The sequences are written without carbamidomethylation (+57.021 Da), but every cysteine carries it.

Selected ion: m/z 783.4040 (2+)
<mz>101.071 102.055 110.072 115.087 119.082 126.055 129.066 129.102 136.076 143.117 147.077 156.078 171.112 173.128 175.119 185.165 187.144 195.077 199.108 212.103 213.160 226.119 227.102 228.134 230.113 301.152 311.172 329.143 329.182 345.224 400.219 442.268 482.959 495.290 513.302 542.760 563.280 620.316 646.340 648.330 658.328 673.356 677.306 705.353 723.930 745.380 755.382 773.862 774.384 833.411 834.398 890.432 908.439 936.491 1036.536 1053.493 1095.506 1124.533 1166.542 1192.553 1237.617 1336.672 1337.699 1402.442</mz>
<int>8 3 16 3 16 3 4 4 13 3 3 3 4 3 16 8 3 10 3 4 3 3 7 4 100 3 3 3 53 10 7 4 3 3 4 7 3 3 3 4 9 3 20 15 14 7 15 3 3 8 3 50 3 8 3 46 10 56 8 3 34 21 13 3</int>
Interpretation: TQVIAYGQGSSEGLR 99%
Molecular formula: C66H108N20O24
Bond coverage: 10 of 14
Taxon: Homo sapiens
Observed mass: 1564.793 Da
Residues the ladder does not order: T1-Q2, S10-E12, G13-L14
Interpreted peaks: y1 at 175.119, y3 at 345.224, y6 at 648.330, y7 at 705.353, y8 at 833.411, y9 at 890.432, y10 at 1053.493, y11 at 1124.533, y12 at 1237.617, b2 at 230.113, b3 at 329.182, b4 at 442.268, b5 at 513.302, b2-H2O at 212.103, b3-H2O at 311.172, b5-H2O at 495.290, GL-CO internal at 143.117, GL internal at 171.112, VI-CO internal at 185.165, VI internal at 213.160, QV internal at 228.134, Imm-Q at 101.071, Imm-E at 102.055, Imm-Y at 136.076

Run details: The sample derives from Homo sapiens. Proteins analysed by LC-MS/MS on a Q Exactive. Conditions of this sample: method: Q Exactive, LC-MS/MS. How were the ions fragmented? By HCD.